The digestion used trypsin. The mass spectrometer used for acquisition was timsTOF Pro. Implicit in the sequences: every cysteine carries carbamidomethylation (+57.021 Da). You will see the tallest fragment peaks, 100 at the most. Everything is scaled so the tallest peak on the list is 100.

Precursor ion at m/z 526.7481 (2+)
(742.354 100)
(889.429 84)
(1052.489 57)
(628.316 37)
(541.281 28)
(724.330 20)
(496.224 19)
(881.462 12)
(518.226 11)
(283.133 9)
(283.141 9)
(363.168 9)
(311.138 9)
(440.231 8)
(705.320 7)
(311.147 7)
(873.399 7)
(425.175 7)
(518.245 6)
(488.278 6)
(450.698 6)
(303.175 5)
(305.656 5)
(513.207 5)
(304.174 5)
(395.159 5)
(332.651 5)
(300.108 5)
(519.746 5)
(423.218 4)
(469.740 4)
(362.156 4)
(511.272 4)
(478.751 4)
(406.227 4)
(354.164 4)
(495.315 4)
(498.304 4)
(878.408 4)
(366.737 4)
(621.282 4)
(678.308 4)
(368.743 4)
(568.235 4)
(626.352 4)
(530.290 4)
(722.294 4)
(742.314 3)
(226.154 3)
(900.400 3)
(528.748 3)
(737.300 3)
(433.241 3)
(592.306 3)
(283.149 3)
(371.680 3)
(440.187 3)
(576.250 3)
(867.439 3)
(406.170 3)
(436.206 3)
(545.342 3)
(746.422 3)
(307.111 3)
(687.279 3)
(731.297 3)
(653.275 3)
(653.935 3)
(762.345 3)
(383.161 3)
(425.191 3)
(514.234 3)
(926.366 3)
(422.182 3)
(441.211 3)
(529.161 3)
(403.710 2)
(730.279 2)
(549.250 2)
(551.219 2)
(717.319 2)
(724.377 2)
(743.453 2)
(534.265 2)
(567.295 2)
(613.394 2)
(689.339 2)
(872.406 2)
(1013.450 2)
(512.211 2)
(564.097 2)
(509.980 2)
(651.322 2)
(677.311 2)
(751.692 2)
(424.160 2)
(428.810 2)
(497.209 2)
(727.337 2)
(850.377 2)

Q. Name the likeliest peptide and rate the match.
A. YFNSTHGAR
Confidence: high, 99%

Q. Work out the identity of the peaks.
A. 283.141: a2; 303.175: y3; 305.656: y6-18^2; 311.138: b2; 363.168: y7-17^2; 371.680: y7^2; 425.175: b3; 436.206: y8-18^2; 440.187: internal NSTH; 440.231: y4; 512.211: b4; 518.226: parent-17^2; 541.281: y5; 628.316: y6; 724.330: y7-18; 742.354: y7; 872.406: y8-17; 889.429: y8; 1052.489: parent